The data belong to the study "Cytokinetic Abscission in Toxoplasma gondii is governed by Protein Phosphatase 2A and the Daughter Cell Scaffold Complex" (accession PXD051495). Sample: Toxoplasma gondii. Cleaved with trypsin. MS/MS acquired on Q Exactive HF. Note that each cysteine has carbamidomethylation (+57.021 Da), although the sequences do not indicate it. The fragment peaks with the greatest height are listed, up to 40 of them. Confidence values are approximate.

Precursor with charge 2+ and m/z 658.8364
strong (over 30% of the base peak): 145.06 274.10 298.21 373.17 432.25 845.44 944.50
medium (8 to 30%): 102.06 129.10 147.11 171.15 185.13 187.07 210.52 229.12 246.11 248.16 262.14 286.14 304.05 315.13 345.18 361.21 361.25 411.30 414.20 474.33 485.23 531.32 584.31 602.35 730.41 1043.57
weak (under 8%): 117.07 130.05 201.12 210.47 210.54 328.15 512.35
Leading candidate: SGEVVDQAVAVDK [0.99]
Modified residues: none | Chemical formula: C55H93N15O22 | Precursor error: -2.8 ppm | Explained intensity: 73% | Backbone bonds with an ion: 11 of 12 | From protein: serine--tRNA ligase (TGME49_251690, A0A125YTP8) | Taxon: Toxoplasma gondii | Stretches of unproven order: S1-G2
Ions assigned: imm E 102.06, a2 117.07, y1-H2O 129.10, b2 145.06, y1 147.11, internal GE 187.07, internal EV-CO 201.12, internal EV 229.12, a3 246.11, y2 262.14, b3 274.10, internal GEV 286.14, internal DQA 315.13, a4 345.18, y3 361.21, b4 373.17, internal VDQA 414.20, y4 432.25, y5 531.32, y6 602.35, y7 730.41, y8 845.44, y9 944.50, y10 1043.57